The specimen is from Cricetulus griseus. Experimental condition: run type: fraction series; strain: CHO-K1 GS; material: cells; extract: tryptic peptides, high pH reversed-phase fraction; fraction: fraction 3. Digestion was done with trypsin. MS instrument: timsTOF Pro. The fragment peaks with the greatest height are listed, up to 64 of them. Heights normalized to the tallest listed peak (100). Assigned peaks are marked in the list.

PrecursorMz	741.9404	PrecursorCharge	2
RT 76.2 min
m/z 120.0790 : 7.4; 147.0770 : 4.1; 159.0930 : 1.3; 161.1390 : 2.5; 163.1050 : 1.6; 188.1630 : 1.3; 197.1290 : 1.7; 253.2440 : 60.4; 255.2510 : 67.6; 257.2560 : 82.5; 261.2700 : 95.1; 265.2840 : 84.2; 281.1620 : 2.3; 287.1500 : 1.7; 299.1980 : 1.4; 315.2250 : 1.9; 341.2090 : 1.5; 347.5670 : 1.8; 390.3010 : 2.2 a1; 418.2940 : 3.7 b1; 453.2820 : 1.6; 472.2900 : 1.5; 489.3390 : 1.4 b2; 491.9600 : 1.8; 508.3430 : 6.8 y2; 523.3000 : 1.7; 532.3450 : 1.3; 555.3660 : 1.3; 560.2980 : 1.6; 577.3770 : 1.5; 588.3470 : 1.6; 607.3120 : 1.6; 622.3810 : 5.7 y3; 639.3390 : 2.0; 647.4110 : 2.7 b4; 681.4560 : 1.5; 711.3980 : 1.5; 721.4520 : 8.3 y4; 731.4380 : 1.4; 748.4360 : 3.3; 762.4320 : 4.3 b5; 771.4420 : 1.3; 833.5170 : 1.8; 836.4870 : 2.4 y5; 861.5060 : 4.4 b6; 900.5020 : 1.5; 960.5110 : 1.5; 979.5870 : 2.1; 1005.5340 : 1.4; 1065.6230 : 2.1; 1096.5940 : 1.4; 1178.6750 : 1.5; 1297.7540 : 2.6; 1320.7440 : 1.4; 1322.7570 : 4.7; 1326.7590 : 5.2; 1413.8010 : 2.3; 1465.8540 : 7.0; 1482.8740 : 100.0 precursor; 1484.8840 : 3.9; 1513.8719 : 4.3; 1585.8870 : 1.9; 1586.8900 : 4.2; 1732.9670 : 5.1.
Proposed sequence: [TMTpro]-LASADVNGK[TMTpro]
Certainty: very likely
Also possible: nothing close
Calculated monoisotopic mass: 1481.8699 Da | Error: -2.5 ppm | Share of listed intensity explained: 22% | Bond coverage: 6 of 8 | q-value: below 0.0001 | Residues the ladder does not order: S3-A4, G8-K9